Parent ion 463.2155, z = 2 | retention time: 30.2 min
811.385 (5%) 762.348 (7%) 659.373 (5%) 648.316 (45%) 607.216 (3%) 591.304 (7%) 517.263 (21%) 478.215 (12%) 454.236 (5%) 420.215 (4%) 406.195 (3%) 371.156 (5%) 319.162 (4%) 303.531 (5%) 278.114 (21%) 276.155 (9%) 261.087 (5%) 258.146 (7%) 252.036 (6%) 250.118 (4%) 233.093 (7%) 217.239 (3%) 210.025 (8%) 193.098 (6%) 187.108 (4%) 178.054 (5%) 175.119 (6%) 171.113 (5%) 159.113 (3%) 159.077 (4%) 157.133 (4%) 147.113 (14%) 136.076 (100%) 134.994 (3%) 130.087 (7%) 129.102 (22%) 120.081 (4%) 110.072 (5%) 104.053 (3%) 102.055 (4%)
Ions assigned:
147.113: y1
276.155: y2
478.215: y4
591.304: y5
648.316: y6
811.385: y7
406.195: y7(2+)
278.114: b3
129.102: y1-H2O
130.087: y1-NH3
258.146: y2-H2O
250.118: a3
171.113: internal GL
102.055: imm(E)
136.076: imm(Y)
Leading candidate: GGYGLSDEK
Est. probability: 99%
Elemental formula: C39H60N10O16 | Theoretical neutral mass: 924.4189 Da | Precursor error: -2.6 ppm | Matched intensity: 66% | Cleavages seen: 6 of 8 | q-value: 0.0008 | Order taken from the database: S6-D7

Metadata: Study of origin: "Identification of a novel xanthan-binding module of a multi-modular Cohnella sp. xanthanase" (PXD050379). Material from Cohnella sp. was analysed. The sample: strain: 56 VKM B-36720; genome: JAZDQE000000000; material: culture supernatant (secretome); extract: in-gel tryptic digest. Proteins were digested with trypsin. Acquisition details: instrument Q Exactive HF, fragmentation HCD.